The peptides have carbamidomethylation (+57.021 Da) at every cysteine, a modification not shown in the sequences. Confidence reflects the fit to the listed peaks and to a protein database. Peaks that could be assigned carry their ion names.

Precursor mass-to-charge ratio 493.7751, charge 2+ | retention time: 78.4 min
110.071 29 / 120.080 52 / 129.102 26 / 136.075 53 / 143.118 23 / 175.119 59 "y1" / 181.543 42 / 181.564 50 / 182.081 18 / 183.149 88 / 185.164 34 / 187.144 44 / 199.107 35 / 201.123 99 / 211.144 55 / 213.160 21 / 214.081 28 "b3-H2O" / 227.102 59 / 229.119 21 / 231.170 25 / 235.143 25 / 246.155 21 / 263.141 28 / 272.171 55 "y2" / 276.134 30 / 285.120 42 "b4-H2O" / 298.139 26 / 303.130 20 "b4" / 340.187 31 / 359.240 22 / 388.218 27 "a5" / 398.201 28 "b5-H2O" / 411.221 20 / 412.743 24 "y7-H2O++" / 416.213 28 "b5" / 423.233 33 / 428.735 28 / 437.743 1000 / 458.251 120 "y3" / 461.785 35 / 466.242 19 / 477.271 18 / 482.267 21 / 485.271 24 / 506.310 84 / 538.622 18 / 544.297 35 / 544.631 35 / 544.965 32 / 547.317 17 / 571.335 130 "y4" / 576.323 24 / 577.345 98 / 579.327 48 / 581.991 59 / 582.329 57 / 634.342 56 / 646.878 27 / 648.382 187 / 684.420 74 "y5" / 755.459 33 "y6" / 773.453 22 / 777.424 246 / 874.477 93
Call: SGSALLWPR
ID confidence: 99%
Modifications: none
Formula: C45H71N13O12
Intensity explained: 17%
Cleavages seen: 6 of 8
Peptide ends: one end was not made by the enzyme
Residues whose order the peaks leave open: S1-S3

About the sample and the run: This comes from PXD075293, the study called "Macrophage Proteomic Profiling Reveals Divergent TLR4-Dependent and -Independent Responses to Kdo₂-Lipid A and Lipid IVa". Organism of origin: Mus musculus. The sample was digested using trypsin. MS instrument: LTQ Orbitrap Elite | fragmentation: HCD.